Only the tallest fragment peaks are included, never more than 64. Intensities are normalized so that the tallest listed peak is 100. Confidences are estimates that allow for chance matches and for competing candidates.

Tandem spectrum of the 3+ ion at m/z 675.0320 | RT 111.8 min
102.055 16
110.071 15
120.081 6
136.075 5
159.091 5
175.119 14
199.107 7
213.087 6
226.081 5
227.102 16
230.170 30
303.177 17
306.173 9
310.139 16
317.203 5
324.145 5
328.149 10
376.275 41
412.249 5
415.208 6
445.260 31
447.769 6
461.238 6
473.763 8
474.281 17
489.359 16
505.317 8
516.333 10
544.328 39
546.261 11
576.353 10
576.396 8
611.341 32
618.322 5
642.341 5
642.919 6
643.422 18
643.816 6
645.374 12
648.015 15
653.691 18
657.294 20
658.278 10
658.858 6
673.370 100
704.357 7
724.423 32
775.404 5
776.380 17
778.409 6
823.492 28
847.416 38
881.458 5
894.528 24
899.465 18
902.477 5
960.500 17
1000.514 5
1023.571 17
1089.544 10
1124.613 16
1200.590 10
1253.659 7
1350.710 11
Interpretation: (tmt)-SQVEPETEAVIHWIR
Assignment confidence: firm, 99%
Mods: a TMT 6/10/11-plex tag on the N-terminus; Molecular formula: C88[13C]4H144N23[15N]O27; Calculated monoisotopic mass: 2022.0737 Da; Intensity explained: 62%; Bond coverage: 13 of 14; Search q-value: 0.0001; Protein match: Peptidase M14 domain-containing protein (ERLIN1, A0ABI7YKW1); Residues: 191-205; Taxon: Felis catus; Precursor neutral mass: 2022.074 Da; Residues the ladder does not order: W13-I14
Ion assignments:
673.37  b4
544.33  b3
611.34  y4
724.42  y5
445.26  b2
230.17  cleaved tag
823.49  y6
894.53  y7
899.47  b6
1023.57  y8
474.28  y3
227.10  internal EP
1124.61  y9
102.06  immonium E
310.14  internal PET-H2O
110.07  immonium H
175.12  y1
645.37  a4
1350.71  y11
516.33  a3
1200.59  b9
328.15  internal PET
306.17  y4²⁺
1253.66  y10
199.11  internal EP-CO
447.77  y7²⁺
881.46  b6-H2O
317.20  b1
618.32  y10-H2O²⁺
412.25  y6²⁺
1000.51  b7
159.09  immonium W
324.15  internal HW
775.40  b12²⁺

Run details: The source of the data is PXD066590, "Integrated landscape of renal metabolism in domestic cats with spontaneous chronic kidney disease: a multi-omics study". The origin of the sample is Felis catus. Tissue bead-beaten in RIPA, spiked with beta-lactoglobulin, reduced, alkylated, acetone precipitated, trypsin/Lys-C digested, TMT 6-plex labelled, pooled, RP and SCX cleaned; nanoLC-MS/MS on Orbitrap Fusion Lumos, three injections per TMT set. Sample details: material: kidney medulla. Proteolysis: trypsin. Instrument for these spectra: Orbitrap Fusion Lumos.